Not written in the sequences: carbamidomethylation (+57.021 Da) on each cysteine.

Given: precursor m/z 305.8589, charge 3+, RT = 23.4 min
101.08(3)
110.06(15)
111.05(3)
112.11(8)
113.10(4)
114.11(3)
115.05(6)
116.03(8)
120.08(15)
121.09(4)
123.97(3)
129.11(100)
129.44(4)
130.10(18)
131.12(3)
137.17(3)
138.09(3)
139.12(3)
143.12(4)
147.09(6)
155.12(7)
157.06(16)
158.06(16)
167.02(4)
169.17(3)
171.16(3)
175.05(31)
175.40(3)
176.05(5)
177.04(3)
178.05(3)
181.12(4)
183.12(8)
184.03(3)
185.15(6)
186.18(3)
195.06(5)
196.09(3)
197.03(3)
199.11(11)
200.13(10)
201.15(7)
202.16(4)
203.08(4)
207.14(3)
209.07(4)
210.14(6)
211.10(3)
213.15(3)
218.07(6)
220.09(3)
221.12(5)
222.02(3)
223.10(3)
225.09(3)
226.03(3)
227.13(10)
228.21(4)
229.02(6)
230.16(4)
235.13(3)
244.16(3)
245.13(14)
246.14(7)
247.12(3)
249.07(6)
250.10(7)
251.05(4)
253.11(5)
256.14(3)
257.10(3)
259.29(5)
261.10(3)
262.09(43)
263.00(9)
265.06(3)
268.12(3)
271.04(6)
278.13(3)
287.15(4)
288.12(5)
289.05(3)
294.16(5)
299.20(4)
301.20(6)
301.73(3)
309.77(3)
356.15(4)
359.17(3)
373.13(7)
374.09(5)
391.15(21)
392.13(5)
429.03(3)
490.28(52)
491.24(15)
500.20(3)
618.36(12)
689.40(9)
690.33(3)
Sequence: ILAKVESR (99%)
Mods: none
Monoisotopic mass: 914.5549 Da
Precursor error: -0.0 ppm
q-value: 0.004
Protein match: Cysteine synthase A (cysK, P0ABK6)
Location: 28-35
Organism: Escherichia coli
Fragment ions: y4 = 490.28, y2 = 262.09, y1 = 175.05, y3 = 391.15, y1-NH3 = 158.06, y1-H2O = 157.06, y4 iso1 = 491.24, y2-NH3 = 245.13, y5 = 618.36, a2 = 199.11, b2 = 227.13, y6 = 689.40, y3 iso1 = 392.13, y6 iso1 = 690.33

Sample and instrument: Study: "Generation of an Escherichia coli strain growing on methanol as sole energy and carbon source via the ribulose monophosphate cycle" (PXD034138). Sample source (organism): Escherichia coli. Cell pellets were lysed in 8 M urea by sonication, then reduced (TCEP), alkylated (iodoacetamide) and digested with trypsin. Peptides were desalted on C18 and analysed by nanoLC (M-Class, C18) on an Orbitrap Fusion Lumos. The sample: material: cells. Digestion of the proteins employed trypsin. Spectra were acquired on Orbitrap Fusion Lumos. Fragment m/z values are accurate only to about 0.5.